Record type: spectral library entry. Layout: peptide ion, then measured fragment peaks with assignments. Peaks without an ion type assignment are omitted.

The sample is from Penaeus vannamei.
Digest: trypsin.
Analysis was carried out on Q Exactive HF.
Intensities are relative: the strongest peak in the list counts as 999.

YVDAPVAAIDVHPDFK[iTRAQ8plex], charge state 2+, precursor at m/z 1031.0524
110.071	215	imm. H
136.075	564	imm. Y
169.133	129	PV-CO internal
197.128	124	PV internal
235.143	337	a2
263.139	212	b2
268.165	229	APV internal
339.202	223	APVA internal
378.165	530	b3
449.203	118	b4
451.315	453	y1
567.315	156	PVAAID internal
598.384	370	y2
806.956	173	y12²⁺
810.463	999	y4
947.524	222	y5
1046.587	154	y6
1161.612	156	y7
1612.918	147	y12
Estimated probability: 0.99

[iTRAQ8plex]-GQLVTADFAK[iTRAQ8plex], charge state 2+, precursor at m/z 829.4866
362.228	999	b1
451.313	695	y1
462.293	222	a2
490.287	911	b2
522.352	241	y2
575.377	286	a3
603.371	890	b3
669.418	530	y3
702.441	713	b4
784.448	211	y4
785.472	174	b5-H2O
803.492	263	b5
855.492	148	y5
874.525	236	b6
956.537	349	y6
989.552	667	b7
1055.596	188	y7
1136.623	228	b8
1168.682	162	y8
1207.662	270	b9
Estimated probability: 0.99

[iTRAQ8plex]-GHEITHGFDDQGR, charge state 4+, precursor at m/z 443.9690
110.071	999	imm. H
175.120	180	y1
250.147	123	b2²⁺
314.668	214	b3²⁺
360.198	261	y3
362.228	450	b1
371.208	92	b4²⁺
412.729	113	b5-H2O²⁺
475.225	140	y4
590.253	190	y5
794.340	202	y7
Estimated probability: 0.99